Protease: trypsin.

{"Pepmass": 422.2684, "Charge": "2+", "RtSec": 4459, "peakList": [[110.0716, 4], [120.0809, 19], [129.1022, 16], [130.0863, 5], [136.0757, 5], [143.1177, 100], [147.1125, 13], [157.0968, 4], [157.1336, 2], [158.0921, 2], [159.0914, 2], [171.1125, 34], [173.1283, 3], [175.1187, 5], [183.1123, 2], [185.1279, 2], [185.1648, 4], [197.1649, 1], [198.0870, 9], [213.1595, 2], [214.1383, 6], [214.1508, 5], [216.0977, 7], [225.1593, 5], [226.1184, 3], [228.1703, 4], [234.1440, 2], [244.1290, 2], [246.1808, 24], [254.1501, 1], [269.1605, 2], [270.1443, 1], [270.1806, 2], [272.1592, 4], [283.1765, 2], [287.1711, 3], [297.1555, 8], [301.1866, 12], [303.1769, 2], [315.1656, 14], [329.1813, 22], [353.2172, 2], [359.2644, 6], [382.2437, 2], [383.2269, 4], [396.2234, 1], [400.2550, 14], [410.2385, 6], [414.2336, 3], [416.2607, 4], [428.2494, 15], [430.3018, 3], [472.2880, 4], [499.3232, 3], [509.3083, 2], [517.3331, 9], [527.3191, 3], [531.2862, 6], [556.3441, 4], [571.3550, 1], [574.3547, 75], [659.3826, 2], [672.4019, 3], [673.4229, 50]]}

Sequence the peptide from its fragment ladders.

Precursor (2+) at m/z 422.2684: neutral mass 842.522 Da.

We read the y series from the C-terminus, starting from water plus a proton (19.018):
y1 147.1125: +128.0947 = K
y2 246.1808: +99.0683 = V
y3 359.2644: +113.0836 = L/I
y4 430.3018: +71.0374 = A
y5 517.3331: +87.0313 = S
y6 574.3547: +57.0216 = G
y7 673.4229: +99.0682 = V
Remaining mass between the last y ion and MH+: 170.11 = a gap that fits A + V, or G + L/I (order open)

b ions, from the N-terminus, starting at a proton (1.007):
b2 171.1125: +170.1052 = a gap that fits A + V, or G + L/I (order open)
b3 270.1806: +99.0681 = V
b5 414.2336: +144.0530 = a gap that fits G + S (order open)

Together the steps give [gap 170.1052]VGSALVK, with each open stretch written as its mass. Leu and Ile weigh the same, so both are written L.

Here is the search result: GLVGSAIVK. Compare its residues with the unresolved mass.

Gap 170.1052 -> GL (170.106)
Peptide mass: 842.523 Da (calculated).

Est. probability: 0.99
Peaks accounted for: y1-H2O = 129.1022, y1-NH3 = 130.0863, a2 = 143.1177, y1 = 147.1125, int. VG = 157.0968, int. AI-CO = 157.1336, b2 = 171.1125, int. AI = 185.1279, int. LV-CO = 185.1648, int. GSA-H2O = 198.0870, int. LV = 213.1595, int. GSA = 216.0977, int. VGS-H2O = 226.1184, y2-H2O = 228.1703, int. VGS = 244.1290, y2 = 246.1808, int. SAI-H2O = 254.1501, b3 = 270.1806, int. SAI = 272.1592, int. VGSA = 315.1656, int. GSAI = 329.1813, y3 = 359.2644, b5-H2O = 396.2234, b5 = 414.2336, y4 = 430.3018, y5-H2O = 499.3232, y5 = 517.3331, y6-H2O = 556.3441, y6 = 574.3547, y7 = 673.4229